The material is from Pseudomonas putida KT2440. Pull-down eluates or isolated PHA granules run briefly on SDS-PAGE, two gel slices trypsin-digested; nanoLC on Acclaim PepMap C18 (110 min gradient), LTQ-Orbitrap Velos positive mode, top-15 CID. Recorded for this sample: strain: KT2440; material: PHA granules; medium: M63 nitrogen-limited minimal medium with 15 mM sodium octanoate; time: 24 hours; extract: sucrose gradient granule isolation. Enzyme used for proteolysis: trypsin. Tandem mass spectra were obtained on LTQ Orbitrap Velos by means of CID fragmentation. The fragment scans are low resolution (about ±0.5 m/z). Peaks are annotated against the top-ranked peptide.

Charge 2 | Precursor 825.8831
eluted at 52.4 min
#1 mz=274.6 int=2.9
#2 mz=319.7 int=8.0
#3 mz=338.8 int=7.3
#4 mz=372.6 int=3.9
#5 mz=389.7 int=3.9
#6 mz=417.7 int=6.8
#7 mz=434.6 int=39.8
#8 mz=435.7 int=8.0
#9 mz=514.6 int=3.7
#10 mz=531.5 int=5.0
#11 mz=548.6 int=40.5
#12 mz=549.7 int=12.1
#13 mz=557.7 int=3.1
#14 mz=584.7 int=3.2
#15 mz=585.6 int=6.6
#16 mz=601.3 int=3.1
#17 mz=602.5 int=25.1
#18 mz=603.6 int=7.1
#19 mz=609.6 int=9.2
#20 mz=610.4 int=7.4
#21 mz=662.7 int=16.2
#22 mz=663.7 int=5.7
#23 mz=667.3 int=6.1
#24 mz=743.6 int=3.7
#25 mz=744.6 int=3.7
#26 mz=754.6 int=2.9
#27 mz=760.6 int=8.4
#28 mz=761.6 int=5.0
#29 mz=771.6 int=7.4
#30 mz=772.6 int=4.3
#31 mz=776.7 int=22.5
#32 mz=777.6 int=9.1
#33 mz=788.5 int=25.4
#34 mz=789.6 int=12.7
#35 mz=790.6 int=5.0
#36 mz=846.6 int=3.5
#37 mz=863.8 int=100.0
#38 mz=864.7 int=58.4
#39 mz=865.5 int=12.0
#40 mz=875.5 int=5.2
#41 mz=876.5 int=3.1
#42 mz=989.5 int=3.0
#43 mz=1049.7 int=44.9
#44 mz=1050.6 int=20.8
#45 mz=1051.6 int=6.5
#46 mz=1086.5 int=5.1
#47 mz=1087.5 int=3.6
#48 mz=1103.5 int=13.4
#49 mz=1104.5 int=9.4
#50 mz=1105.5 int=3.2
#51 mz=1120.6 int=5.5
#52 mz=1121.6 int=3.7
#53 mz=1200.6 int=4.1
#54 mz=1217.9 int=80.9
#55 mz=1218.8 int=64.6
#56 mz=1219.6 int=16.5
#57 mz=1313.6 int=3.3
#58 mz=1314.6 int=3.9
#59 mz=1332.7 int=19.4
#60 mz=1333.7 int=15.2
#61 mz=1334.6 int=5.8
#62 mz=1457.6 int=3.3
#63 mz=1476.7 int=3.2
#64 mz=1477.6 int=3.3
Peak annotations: 548.6 y(4), 662.7 y(5), 776.7 y(6), 863.8 y(7), 1049.7 y(8), 1217.9 y(10), 609.6 y(10)^2+, 1332.7 y(11), 434.6 b(3), 602.5 b(5), 788.5 b(6), 875.5 b(7), 989.5 b(8), 1103.5 b(9), 846.6 y(7)-NH3, 514.6 b(4)-NH3, 585.6 b(5)-NH3, 771.6 b(6)-NH3, 760.6 a(6), 435.7 b(3) isotope, 549.7 y(4) isotope, 603.6 b(5) isotope, 663.7 y(5) isotope, 772.6 b(6)-NH3 isotope, 777.6 y(6) isotope, 789.6 b(6) isotope, 864.7 y(7) isotope, 876.5 b(7) isotope, 1050.6 y(8) isotope, 1104.5 b(9) isotope, 1218.8 y(10) isotope, 1333.7 y(11) isotope
Likeliest peptide: (+57.02)-FNDPAWSNNPLYR
Match probability: 0.70